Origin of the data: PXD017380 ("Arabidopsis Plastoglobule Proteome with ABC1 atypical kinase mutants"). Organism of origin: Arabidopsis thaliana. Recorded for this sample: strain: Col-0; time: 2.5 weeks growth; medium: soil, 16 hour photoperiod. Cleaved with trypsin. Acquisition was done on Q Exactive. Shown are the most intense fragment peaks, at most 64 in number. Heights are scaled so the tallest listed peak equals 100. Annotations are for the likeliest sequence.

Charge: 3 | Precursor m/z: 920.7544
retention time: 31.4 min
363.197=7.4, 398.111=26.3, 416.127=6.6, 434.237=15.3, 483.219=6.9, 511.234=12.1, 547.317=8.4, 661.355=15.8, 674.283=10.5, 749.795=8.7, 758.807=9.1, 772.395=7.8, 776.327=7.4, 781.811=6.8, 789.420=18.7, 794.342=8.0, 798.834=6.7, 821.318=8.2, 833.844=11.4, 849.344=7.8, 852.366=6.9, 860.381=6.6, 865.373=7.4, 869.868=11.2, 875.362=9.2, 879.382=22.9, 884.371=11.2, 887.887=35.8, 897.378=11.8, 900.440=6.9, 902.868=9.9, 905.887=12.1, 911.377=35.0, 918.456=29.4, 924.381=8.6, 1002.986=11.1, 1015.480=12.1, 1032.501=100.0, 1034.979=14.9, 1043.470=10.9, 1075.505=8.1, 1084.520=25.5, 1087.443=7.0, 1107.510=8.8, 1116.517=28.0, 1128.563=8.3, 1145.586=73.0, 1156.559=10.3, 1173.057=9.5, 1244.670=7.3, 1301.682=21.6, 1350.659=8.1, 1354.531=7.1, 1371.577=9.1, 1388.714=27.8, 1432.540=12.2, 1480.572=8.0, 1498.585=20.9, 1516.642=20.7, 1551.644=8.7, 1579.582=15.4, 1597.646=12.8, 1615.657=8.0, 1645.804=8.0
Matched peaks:
ion	m/z
y9	1032.501
y10	1145.586
y8	918.456
y19 2+	1116.517
y13	1388.714
y19-CH4SO 2+	1084.520
y12	1301.682
b13-H2O	1498.585
y7	789.420
y6	661.355
y18 2+	1034.979
b14-H2O	1597.646
y9-NH3	1015.480
y18-CH4SO 2+	1002.986
b6-H2O	674.283
y20 2+	1173.057
b13 2+	758.807
y19-H2O 2+	1107.510
b13-H2O 2+	749.795
y5	547.317
y10-NH3	1128.563
b7-H2O	821.318
b14	1615.657
y7-NH3	772.395
y11	1244.670
b11-H2O	1354.531
y8-H2O	900.440
Peptide candidates:
- EGNDLYM[Oxidation]EM[Oxidation]KESGVINEQNLAESK - 50%
- EGNDLYM[Oxidation]EM[Oxidation]KESGVINEQNIAESK - 50%